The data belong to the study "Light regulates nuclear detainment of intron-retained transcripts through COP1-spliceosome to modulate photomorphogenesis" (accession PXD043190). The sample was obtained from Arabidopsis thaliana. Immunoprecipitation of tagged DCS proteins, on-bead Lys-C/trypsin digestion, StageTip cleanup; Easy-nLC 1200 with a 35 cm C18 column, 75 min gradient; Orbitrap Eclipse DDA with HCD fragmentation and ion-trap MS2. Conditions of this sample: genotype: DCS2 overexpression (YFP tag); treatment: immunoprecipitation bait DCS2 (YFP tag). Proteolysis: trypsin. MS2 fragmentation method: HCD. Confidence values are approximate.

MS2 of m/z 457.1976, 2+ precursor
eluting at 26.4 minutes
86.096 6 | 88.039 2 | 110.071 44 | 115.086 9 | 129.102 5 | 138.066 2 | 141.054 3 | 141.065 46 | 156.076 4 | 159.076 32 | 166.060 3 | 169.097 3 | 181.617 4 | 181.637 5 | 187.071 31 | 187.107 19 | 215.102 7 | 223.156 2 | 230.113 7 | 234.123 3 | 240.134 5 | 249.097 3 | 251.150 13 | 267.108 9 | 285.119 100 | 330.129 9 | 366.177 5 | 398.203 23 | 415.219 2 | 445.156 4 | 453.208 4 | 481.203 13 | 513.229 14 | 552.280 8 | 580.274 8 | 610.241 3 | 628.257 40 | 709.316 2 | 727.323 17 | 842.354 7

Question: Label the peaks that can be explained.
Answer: [(285.12, "y2 +HE"), (398.20, "y3 +I"), (513.23, "y4 +D"), (628.26, "y5 +D"), (727.32, "y6 +V"), (842.35, "y7 +D"), (187.07, "b2 +AD"), (267.11, "y2-H2O"), (610.24, "y5-H2O"), (709.32, "y6-H2O"), (159.08, "a2"), (187.11, "int(DV-CO)"), (215.10, "int(DV)"), (223.16, "int(IH-CO)"), (251.15, "int(IH)"), (330.13, "int(DVD)"), (366.18, "int(DIH)"), (445.16, "int(DVDD)"), (481.20, "int(DDIH)"), (86.10, "imm L/I"), (88.04, "imm D"), (110.07, "imm H")]

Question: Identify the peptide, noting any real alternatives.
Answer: ADVDDIHE, 99%

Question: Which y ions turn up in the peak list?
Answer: y2, y3, y4, y5, y6 and y7.